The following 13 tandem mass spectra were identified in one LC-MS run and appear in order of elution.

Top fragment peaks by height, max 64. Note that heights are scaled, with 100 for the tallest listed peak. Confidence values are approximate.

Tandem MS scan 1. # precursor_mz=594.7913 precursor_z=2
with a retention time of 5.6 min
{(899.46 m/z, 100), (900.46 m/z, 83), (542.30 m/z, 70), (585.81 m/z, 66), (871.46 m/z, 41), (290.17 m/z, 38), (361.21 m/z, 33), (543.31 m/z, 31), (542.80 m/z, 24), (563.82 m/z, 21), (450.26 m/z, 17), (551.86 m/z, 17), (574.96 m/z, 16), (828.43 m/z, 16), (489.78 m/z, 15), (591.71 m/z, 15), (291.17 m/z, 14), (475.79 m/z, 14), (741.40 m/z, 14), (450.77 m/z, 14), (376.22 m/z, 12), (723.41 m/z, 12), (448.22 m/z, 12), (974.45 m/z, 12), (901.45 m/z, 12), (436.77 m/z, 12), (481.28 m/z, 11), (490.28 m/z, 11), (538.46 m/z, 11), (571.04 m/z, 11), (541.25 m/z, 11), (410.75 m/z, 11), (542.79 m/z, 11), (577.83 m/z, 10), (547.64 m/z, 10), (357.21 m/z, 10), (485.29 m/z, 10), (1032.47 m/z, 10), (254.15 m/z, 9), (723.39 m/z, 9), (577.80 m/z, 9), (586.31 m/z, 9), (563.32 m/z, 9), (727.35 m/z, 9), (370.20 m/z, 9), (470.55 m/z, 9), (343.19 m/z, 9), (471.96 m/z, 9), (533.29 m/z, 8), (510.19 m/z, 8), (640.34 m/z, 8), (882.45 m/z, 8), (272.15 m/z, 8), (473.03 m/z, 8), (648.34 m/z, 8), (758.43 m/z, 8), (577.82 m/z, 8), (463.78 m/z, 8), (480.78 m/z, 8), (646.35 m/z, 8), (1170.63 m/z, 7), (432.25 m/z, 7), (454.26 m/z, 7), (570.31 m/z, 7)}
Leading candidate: REEKPTSAPSS
Confidence in the match: 0.90
Assignments:
y(3)-H2O: 272.15
y(3): 290.17
y(4)-H2O: 343.19
y(4): 361.21
y(5): 448.22
b(8)++: 450.26
b(10)++: 542.30
p-H2O++: 585.81
b(5): 640.34
y(7): 646.35
b(6)-H2O: 723.41
b(6): 741.40
b(7): 828.43
b(8)-NH3: 882.45
b(8): 899.46
y(10): 1032.47

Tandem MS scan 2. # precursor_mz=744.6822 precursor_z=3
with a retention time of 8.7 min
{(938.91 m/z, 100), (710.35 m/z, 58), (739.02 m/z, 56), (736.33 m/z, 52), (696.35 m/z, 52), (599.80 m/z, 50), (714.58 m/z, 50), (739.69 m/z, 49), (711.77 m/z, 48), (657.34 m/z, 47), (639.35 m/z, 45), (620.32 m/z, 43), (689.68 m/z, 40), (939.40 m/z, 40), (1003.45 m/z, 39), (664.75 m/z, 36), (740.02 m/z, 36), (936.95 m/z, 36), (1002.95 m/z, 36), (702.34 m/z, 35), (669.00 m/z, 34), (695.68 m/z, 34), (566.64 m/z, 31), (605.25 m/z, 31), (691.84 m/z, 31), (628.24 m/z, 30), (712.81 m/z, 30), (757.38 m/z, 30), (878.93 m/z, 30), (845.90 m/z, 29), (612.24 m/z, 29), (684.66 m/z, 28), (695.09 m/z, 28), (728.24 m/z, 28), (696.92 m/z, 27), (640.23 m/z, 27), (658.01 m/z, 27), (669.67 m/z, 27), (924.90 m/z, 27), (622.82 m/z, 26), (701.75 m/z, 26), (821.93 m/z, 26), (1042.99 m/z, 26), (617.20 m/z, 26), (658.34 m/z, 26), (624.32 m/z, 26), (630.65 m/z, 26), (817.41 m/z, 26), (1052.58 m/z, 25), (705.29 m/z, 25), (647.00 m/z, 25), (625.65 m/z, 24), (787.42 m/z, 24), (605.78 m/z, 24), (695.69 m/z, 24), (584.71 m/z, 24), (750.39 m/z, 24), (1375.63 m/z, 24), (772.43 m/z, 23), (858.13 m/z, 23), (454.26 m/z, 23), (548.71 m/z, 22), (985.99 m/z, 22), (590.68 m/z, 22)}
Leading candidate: NLKDAGEAEEGKRDKNDVDE
Confidence in the match: 0.90
Assignments:
b(4)-NH3: 454.26
y(18)+++: 669.00
b(7)-H2O: 710.35
b(7): 728.24
p-H2O+++: 739.02
b(14)++: 757.38
y(14)++ or y(7)-NH3: 817.41
y(15)++: 845.90
b(16)++: 878.93
y(17)++: 938.91
y(18)++: 1003.45
b(19)++: 1042.99

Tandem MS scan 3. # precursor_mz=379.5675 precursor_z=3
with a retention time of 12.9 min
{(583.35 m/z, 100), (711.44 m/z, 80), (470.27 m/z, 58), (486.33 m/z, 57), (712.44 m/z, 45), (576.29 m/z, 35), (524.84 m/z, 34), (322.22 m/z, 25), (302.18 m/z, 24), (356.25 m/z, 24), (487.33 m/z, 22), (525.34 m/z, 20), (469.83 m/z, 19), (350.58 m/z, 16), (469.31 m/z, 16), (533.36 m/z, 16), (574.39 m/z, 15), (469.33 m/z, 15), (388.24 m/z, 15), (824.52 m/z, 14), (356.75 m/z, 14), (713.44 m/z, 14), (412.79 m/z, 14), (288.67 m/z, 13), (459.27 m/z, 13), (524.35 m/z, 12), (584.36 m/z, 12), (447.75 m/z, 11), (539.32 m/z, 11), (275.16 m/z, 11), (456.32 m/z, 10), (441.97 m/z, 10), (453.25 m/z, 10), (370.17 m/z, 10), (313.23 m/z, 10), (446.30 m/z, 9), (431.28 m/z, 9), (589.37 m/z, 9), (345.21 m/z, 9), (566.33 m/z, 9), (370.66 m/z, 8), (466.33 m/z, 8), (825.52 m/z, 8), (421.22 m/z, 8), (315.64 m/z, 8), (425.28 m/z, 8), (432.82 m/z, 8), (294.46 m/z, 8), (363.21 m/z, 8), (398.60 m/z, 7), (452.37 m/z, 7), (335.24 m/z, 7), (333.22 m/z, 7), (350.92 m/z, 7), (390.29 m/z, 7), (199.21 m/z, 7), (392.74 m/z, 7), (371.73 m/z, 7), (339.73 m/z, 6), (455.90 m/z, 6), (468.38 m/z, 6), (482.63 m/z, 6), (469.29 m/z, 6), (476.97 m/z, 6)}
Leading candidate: AQIIKIGRTH
Confidence in the match: 0.99
Assignments:
b(3): 313.23
y(6)++: 356.25
y(7)++: 412.79
y(4)-NH3: 453.25
y(8)++: 469.31
y(4): 470.27
y(9)++: 533.36
y(5)-NH3: 566.33
y(5): 583.35
y(5) isotope: 584.36
y(6): 711.44
y(6) isotope: 712.44
y(7): 824.52
y(7) isotope: 825.52

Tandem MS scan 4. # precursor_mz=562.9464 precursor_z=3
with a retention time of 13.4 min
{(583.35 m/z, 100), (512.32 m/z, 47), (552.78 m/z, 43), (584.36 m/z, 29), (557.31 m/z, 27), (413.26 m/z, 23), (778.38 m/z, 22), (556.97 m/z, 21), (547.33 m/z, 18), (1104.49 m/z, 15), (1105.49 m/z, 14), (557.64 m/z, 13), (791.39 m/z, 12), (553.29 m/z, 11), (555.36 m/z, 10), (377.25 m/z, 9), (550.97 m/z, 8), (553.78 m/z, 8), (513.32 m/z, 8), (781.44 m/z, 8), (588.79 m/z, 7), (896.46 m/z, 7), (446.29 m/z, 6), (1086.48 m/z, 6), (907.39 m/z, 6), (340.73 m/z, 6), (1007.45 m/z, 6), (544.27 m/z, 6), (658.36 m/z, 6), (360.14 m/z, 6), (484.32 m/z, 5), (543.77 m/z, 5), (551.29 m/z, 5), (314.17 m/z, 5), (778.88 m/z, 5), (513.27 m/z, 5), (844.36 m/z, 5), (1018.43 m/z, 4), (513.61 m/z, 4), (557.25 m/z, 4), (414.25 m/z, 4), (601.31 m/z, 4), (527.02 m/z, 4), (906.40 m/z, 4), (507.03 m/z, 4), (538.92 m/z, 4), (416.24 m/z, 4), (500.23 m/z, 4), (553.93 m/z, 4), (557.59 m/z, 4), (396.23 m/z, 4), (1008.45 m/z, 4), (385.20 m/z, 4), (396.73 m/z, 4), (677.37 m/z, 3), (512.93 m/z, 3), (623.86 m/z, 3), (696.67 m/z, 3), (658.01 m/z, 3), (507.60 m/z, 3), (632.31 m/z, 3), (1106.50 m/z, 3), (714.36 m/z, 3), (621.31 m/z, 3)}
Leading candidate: RQQVAPTDDETGKEL
Confidence in the match: 0.99
Assignments:
b(6)++: 340.73
a(3): 385.20
b(3): 413.26
b(3) isotope: 414.25
y(4): 446.29
b(4): 512.32
y(5): 547.33
y(10)++: 552.78
a(5): 555.36
p-H2O+++: 557.31
b(5): 583.35
b(5) isotope: 584.36
b(11)++: 621.31
y(6)-H2O: 658.36
b(14)++: 778.38
b(7): 781.44
y(7): 791.39
b(8): 896.46
y(8): 906.40
y(9): 1007.45
y(9) isotope: 1008.45
y(10)-H2O: 1086.48
y(10): 1104.49

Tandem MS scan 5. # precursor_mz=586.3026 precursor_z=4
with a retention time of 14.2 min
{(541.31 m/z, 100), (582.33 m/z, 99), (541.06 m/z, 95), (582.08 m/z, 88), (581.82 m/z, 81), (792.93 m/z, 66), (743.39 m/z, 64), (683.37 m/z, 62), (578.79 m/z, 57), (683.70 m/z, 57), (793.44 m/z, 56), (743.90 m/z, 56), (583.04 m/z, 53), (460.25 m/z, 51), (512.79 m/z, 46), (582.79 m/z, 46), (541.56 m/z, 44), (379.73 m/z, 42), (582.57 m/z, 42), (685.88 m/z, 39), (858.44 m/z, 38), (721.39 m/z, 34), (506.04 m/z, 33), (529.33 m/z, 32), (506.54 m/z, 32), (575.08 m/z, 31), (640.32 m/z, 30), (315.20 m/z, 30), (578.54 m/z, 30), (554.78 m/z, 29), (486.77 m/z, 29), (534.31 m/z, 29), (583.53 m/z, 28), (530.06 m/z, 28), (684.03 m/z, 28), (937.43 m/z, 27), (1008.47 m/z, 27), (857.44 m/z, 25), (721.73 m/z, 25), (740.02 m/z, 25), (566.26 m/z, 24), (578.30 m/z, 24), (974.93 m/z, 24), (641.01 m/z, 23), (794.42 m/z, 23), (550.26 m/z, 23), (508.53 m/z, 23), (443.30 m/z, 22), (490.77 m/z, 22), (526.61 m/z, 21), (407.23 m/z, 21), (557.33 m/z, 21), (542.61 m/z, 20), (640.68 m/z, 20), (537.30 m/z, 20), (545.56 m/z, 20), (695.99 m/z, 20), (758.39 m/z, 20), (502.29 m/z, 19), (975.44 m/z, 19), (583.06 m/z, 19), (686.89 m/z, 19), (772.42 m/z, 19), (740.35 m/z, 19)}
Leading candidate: RSAKGEEVDVARAERQHQLY
Confidence in the match: 0.90
Assignments:
b(3): 315.20
b(7)++: 379.73
b(4): 443.30
b(9)++: 486.77
y(13)+++: 529.33
p-H2O++++: 582.08
b(12)-H2O++ or b(17)+++: 641.01
b(19)+++: 721.39
b(7)-H2O: 740.35
y(12)++: 743.39
b(7): 758.39
y(13)++: 792.93
b(8) or y(14)++: 857.44

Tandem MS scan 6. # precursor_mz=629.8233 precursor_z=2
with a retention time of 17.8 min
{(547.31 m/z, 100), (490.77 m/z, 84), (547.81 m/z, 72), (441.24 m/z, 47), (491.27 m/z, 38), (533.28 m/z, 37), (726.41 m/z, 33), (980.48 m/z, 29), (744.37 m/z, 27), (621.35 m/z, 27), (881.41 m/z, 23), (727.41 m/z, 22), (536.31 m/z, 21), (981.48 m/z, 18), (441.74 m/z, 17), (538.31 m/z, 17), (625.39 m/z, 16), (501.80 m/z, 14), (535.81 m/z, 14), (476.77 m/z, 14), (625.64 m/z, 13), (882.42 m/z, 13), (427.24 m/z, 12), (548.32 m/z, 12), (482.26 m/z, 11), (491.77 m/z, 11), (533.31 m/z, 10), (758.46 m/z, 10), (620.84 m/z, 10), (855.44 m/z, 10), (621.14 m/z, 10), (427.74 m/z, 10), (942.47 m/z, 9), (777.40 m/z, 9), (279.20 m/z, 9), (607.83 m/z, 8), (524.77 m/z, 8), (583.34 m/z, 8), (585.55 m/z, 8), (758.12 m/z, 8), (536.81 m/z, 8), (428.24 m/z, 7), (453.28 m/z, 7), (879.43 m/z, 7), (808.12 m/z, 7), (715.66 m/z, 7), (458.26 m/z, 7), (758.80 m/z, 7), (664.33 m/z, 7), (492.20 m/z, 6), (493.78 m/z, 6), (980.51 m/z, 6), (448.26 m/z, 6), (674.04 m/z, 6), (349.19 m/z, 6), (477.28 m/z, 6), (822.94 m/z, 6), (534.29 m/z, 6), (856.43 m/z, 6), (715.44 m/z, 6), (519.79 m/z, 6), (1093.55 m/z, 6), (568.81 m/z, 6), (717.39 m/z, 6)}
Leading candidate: TSKSEPNHVIF
Confidence in the match: 0.99
Assignments:
y(2): 279.20
b(8)++: 441.24
b(9)++: 490.77
b(5): 533.28
y(9)++: 535.81
b(10)++: 547.31
p-H2O++: 620.84
y(6): 726.41
b(7): 744.37
y(7): 855.44
y(7) isotope: 856.43
b(8): 881.41
b(8) isotope: 882.42
y(8): 942.47
b(9): 980.48
b(10): 1093.55

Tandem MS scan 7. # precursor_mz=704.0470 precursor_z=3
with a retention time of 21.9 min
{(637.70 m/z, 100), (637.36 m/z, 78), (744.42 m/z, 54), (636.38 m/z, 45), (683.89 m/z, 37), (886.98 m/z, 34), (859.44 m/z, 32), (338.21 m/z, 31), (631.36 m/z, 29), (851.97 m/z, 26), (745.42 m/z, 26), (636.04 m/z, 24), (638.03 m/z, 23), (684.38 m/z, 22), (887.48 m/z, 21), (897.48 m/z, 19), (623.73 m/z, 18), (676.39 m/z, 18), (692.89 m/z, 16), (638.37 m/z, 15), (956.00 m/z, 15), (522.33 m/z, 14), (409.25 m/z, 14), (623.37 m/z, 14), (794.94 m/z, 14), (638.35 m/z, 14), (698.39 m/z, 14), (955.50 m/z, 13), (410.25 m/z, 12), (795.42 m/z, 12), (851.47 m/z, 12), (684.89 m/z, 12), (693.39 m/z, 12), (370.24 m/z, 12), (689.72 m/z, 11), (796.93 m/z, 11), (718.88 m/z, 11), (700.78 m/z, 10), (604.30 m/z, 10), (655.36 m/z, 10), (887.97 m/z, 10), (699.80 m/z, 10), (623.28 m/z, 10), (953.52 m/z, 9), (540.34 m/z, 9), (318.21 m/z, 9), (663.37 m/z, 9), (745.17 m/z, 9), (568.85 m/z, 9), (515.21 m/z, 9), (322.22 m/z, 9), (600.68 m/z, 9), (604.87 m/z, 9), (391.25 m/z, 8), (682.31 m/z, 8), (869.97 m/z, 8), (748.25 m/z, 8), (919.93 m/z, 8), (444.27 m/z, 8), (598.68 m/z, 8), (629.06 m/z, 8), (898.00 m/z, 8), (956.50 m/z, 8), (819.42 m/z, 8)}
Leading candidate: TVHAITATQKTVDGPSGKLW
Confidence in the match: 0.99
Assignments:
y(2): 318.21
b(3): 338.21
b(4)-H2O: 391.25
b(4): 409.25
b(5): 522.33
b(6): 623.37
b(19)+++: 636.38
y(18)+++: 637.70
b(7)-H2O: 676.39
b(13)++: 683.89
p-H2O+++: 698.39
y(7): 744.42
y(15)++: 794.94
b(8): 795.42
y(16)++: 851.47
y(8): 859.44
y(17)++: 886.98
b(19)++: 953.52
y(18)++: 955.50

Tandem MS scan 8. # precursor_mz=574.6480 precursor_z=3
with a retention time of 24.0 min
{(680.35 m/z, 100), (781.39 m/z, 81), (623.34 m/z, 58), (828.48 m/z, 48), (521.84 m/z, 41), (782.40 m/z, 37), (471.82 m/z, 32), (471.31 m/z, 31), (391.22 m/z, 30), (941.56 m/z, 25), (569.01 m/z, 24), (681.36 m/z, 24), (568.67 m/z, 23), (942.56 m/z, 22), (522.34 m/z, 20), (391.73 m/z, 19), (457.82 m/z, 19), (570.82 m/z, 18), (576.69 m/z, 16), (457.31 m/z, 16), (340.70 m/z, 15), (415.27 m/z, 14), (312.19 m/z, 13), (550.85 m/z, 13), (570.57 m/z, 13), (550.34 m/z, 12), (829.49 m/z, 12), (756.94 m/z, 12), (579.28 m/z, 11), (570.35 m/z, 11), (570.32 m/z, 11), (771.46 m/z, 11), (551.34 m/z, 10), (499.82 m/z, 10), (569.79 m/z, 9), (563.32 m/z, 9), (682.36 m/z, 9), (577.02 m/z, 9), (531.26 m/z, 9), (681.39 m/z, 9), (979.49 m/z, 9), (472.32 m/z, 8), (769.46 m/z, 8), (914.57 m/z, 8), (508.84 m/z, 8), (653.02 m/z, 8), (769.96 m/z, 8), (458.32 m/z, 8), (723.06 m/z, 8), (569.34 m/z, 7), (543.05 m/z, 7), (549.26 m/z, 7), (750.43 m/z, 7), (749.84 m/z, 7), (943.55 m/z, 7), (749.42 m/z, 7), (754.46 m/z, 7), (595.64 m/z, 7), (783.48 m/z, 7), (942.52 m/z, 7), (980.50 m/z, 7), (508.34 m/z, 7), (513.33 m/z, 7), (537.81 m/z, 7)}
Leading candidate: KRILEMGITGPEGHAL
Confidence in the match: 0.90
Assignments:
y(7)++: 340.70
y(8)++: 391.22
b(8)++: 471.31
y(5)-H2O: 508.34
b(9)++: 521.84
b(10)++: 550.34
p-H2O+++: 569.01
y(6): 623.34
y(7): 680.35
y(7) isotope: 681.36
b(6)-NH3: 754.46
b(6): 771.46
y(8): 781.39
y(8) isotope: 782.40
b(7): 828.48
b(7) isotope: 829.49
b(8): 941.56
b(8) isotope: 942.52

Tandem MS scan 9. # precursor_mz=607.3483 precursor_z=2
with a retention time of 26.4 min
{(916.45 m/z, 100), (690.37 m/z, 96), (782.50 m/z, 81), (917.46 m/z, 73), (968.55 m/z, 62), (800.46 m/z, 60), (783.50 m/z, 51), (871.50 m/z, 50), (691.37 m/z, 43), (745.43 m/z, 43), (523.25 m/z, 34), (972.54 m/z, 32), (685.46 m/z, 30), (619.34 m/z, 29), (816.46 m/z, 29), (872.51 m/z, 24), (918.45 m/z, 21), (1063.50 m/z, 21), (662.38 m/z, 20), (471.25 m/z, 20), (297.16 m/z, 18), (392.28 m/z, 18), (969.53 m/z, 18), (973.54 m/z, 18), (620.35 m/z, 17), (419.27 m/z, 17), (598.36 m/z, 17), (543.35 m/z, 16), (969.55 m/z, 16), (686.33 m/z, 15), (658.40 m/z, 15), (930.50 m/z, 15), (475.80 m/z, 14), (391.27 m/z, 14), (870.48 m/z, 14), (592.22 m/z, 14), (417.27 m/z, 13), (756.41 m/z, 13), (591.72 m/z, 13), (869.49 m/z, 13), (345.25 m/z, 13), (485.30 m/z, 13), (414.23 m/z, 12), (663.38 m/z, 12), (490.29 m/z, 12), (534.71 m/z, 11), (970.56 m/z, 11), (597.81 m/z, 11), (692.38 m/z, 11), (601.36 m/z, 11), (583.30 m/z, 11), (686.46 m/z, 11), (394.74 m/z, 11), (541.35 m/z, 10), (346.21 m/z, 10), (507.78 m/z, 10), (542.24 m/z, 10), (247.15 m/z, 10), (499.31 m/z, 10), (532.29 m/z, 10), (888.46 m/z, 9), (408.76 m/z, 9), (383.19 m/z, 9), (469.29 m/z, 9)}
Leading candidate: AGLTADARIVIN
Confidence in the match: 0.99
Assignments:
y(3): 345.25
b(5): 414.23
y(10)++: 543.35
p-H2O++: 598.36
y(6): 685.46
y(6) isotope: 686.33
b(8): 756.41
y(7): 800.46
b(9): 869.49
y(8): 871.50
y(8) isotope: 872.51
b(10): 968.55
b(10) isotope: 969.53
y(9): 972.54
y(9) isotope: 973.54

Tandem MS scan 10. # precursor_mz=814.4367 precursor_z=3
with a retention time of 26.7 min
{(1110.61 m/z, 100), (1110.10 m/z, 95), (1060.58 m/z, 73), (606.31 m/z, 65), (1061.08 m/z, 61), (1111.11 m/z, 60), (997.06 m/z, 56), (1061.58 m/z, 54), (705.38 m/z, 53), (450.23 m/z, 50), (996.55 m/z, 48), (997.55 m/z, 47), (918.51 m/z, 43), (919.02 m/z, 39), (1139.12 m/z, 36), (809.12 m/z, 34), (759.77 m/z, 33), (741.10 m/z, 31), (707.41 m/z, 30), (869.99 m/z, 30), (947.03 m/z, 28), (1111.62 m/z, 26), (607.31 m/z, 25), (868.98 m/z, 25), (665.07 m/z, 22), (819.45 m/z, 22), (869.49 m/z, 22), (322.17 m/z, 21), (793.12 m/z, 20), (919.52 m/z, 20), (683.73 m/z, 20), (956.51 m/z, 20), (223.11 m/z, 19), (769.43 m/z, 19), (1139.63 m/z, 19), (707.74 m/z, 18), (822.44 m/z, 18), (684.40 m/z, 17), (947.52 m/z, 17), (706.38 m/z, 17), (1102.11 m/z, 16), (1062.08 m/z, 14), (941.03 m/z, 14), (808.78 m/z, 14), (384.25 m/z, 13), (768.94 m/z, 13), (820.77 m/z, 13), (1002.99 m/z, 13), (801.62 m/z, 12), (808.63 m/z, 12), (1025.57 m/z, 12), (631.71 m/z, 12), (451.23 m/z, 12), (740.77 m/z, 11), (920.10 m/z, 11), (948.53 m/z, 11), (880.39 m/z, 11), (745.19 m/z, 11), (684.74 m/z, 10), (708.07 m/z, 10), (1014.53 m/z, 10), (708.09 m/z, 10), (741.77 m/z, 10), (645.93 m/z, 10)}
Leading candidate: NLLKEEQTPQNKITVVGVGAVGM[Oxidation]
Confidence in the match: 0.99
Assignments:
y(2): 223.11
y(3): 322.17
y(5): 450.23
y(5) isotope: 451.23
y(7): 606.31
y(7) isotope: 607.31
b(18)+++: 665.07
y(8): 705.38
y(8) isotope: 706.38
b(20)+++: 707.74
b(21)+++: 740.77
b(22)+++: 759.77
b(13)++: 768.94
p-H2O+++: 808.78
b(14)++: 819.45
b(15)++: 868.98
b(16)++: 918.51
b(17)++: 947.03
b(8): 956.51
b(18)++: 997.06
b(19)++ or a(9): 1025.57
b(20)++: 1060.58
b(21)++: 1110.61
b(22)++: 1139.12

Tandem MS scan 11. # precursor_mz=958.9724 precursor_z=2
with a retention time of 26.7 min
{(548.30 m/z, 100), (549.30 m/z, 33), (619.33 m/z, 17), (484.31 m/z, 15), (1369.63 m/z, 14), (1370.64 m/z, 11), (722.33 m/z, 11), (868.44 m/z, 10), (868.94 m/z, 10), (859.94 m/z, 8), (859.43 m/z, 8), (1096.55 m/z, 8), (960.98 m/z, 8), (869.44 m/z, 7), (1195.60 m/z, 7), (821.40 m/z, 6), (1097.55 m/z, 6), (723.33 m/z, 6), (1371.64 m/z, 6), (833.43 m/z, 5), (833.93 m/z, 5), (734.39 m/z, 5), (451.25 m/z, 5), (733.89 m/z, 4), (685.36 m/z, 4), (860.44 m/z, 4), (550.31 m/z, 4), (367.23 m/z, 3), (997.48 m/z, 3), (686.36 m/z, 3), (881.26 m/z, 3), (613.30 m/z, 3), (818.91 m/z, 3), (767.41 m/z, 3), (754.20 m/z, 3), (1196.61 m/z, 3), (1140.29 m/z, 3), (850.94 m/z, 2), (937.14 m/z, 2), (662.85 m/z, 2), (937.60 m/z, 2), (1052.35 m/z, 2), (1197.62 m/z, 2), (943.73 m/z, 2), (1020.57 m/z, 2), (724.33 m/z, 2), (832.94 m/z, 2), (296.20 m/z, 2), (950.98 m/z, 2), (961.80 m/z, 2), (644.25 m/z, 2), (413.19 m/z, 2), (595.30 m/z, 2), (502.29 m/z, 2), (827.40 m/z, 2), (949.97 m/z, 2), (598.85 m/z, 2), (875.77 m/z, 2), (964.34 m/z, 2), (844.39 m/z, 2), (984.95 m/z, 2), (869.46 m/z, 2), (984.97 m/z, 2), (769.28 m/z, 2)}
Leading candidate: NAAKVPADTEVVCAPPTAY
Confidence in the match: 0.99
Assignments:
b(4)-H2O: 367.23
y(4): 451.25
b(5): 484.31
y(5): 548.30
y(5) isotope: 549.30
y(6): 619.33
y(7): 722.33
y(7) isotope: 723.33
b(8): 767.41
y(8): 821.40
b(9): 868.44
p-H2O++: 949.97
b(10): 997.48
b(11): 1096.55
b(11) isotope: 1097.55
b(12): 1195.60
b(12) isotope: 1196.61
b(14): 1369.63
b(14) isotope: 1370.64

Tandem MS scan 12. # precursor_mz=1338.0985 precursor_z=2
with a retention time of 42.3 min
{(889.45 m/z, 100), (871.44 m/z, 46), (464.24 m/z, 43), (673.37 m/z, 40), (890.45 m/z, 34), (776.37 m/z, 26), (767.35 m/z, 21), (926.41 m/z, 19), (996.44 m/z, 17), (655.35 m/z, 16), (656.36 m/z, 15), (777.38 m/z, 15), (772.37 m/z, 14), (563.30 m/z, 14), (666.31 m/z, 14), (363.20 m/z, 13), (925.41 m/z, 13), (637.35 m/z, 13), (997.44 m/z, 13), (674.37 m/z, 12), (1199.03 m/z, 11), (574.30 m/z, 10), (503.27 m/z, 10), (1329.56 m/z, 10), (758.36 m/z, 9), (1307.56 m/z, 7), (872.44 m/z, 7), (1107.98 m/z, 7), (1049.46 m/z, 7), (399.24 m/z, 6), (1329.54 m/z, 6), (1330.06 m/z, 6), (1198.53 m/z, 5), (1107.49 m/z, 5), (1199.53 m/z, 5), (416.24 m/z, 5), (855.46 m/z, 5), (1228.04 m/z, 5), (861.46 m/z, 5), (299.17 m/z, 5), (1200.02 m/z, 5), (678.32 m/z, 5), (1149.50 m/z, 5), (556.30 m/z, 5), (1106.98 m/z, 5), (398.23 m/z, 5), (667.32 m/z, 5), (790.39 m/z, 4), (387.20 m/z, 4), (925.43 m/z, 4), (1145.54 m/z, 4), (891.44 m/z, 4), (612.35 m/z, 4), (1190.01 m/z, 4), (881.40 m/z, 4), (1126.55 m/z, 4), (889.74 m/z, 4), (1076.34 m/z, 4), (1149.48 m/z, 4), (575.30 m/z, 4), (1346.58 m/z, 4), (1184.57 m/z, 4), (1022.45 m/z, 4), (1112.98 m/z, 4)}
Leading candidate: SQTVSAVCLPSASDDFAAGTTCVTTGW
Confidence in the match: 0.99
Assignments:
b(3)-H2O: 299.17
y(3): 363.20
b(4)-H2O: 398.23
b(4)-NH3: 399.24
b(4): 416.24
y(4): 464.24
b(5): 503.27
b(6)-H2O: 556.30
y(5): 563.30
b(6): 574.30
b(6) isotope: 575.30
b(7)-H2O: 655.35
y(6): 666.31
y(6) isotope: 667.32
b(7): 673.37
b(7) isotope: 674.37
b(8)-H2O: 758.36
y(7): 767.35
b(8): 776.37
b(8) isotope: 777.38
a(9): 861.46
b(9)-H2O: 871.44
b(9): 889.45
y(9): 925.41
y(10): 996.44
y(10) isotope: 997.44
y(11)-H2O: 1049.46
b(12)-H2O: 1126.55
b(14): 1346.58

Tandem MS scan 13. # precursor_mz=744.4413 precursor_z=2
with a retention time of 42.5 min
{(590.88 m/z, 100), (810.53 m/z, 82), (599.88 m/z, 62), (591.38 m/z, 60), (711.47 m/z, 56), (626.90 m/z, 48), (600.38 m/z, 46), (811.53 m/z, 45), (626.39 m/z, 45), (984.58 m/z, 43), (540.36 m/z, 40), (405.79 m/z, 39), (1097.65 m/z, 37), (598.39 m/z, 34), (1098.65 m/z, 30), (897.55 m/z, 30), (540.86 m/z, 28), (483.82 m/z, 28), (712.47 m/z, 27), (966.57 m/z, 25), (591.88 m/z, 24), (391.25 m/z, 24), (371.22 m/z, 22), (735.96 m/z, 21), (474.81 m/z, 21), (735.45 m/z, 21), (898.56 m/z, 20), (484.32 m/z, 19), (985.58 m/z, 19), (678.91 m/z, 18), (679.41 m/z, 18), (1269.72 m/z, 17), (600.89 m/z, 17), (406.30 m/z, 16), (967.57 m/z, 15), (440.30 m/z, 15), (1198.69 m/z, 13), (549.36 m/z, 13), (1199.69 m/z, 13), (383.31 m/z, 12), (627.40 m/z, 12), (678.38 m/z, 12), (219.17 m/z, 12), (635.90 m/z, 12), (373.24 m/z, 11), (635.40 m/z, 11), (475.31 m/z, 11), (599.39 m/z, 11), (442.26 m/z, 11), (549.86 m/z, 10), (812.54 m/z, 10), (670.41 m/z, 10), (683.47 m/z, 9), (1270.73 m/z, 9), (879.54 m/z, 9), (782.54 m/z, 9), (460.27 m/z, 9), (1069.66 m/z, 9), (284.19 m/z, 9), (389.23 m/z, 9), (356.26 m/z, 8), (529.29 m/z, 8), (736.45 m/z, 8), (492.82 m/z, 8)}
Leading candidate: RLISQIVSSITASL
Confidence in the match: 0.99
Assignments:
y(2): 219.17
y(4)-H2O: 373.24
b(3): 383.31
y(4): 391.25
b(7)++: 405.79
a(4): 442.26
b(9)++: 492.82
b(10)++: 549.36
y(6): 591.38
b(5): 598.39
b(5) isotope: 599.39
b(11)++: 599.88
b(12)++: 635.40
y(7): 678.38
b(13)++: 678.91
a(6): 683.47
b(6): 711.47
b(6) isotope: 712.47
p-H2O++: 735.45
a(7): 782.54
b(7): 810.53
b(7) isotope: 811.53
b(8)-H2O: 879.54
b(8): 897.55
b(8) isotope: 898.56
b(9)-H2O: 966.57
b(9): 984.58
b(9) isotope: 985.58
a(10): 1069.66
b(10): 1097.65
b(10) isotope: 1098.65
b(11): 1198.69
b(12): 1269.72
b(12) isotope: 1270.73

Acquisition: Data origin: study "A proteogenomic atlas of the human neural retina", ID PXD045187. The specimen is from Homo sapiens. Recorded for this sample: material: neural retina; clinical group: healthy (no visual impairment). Enzyme: chymotrypsin. Tandem mass spectra were obtained on timsTOF Pro 2. Fragment masses are of low resolution, good to about 0.5 m/z.